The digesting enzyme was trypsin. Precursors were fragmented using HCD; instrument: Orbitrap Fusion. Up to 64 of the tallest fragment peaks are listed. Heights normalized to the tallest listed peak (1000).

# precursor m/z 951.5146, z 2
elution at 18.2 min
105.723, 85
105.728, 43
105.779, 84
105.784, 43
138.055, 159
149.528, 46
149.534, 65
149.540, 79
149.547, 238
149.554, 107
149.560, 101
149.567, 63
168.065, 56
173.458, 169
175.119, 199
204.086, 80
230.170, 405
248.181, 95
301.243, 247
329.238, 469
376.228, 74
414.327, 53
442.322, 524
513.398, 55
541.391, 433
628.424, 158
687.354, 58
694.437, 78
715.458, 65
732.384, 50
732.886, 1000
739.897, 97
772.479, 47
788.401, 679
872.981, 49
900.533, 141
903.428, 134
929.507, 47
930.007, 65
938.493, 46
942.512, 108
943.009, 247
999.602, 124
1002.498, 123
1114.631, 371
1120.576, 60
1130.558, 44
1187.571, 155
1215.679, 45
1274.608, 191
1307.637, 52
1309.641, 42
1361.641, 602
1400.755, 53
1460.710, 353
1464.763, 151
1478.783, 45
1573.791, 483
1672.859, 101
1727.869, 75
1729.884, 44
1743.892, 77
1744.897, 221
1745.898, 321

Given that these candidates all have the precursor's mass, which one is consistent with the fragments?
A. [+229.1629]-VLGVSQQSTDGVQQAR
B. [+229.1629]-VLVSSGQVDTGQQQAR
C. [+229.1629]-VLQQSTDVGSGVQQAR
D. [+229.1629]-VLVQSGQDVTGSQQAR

Result: B, [+229.1629]-VLVSSGQVDTGQQQAR. The b and y ion matches total 6 for A, 22 for B, 6 for C and 8 for D.

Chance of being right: 0.99
Fragment annotation:
- 175.12: y_1
- 687.35: y_6
- 788.40: y_7
- 903.43: y_8
- 1002.50: y_9
- 1130.56: y_10
- 1187.57: y_11
- 1274.61: y_12
- 1361.64: y_13
- 1460.71: y_14
- 1573.79: y_15
- 329.24: b_1
- 442.32: b_2
- 541.39: b_3
- 628.42: b_4
- 715.46: b_5
- 772.48: b_6
- 900.53: b_7
- 999.60: b_8
- 1114.63: b_9
- 1215.68: b_10
- 1400.76: b_12
- 301.24: a_1
- 414.33: a_2
- 513.40: a_3
- 942.51: p-H2O^2+
- 943.01: p-NH3^2+
- 230.17: tag ion